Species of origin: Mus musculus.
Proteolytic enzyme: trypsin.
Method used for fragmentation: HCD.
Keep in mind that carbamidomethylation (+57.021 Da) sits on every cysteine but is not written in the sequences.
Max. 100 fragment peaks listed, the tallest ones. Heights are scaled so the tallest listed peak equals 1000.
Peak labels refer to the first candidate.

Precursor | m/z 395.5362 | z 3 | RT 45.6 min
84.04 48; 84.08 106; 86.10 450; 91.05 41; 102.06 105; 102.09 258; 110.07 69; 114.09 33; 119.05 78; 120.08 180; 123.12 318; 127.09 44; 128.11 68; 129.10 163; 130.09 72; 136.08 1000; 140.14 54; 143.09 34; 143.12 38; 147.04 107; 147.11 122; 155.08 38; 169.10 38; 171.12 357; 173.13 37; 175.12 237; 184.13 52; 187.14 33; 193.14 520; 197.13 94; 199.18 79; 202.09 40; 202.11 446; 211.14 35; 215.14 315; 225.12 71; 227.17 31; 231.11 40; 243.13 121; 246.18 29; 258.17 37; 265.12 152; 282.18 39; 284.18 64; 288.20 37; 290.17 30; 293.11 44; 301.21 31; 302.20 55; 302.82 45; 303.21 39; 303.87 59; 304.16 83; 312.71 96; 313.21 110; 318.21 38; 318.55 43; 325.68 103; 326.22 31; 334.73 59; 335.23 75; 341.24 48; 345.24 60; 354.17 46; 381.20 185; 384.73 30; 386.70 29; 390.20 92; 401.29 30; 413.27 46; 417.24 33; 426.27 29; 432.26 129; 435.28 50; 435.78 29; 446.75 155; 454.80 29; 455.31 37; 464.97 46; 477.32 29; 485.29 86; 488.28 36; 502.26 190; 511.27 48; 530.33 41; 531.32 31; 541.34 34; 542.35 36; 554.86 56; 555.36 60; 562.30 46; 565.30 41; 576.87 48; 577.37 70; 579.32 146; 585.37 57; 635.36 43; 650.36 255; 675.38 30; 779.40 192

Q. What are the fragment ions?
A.
175.12,y1
304.16,y2
432.26,y3
579.32,y4
290.17,y4(2+)
650.36,y5
325.68,y5(2+)
779.40,y6
390.20,y6(2+)
446.75,y7(2+)
511.27,y8(2+)
293.11,b2
562.30,y4-NH3
381.20,y6-H2O(2+)
502.26,y8-H2O(2+)
265.12,a2
84.04,immonium E-H2O
84.08,immonium K-NH3
86.10,immonium L/I
102.06,immonium E
120.08,immonium F
136.08,immonium Y

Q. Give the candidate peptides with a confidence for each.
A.
1. YELEAFKER (almost certain, 99%)

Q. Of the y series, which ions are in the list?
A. y1, y2, y3, y4, y5, y6, y7 and y8.

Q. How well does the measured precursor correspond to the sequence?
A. m/z (calc) = 395.5364; error = -0.5 ppm.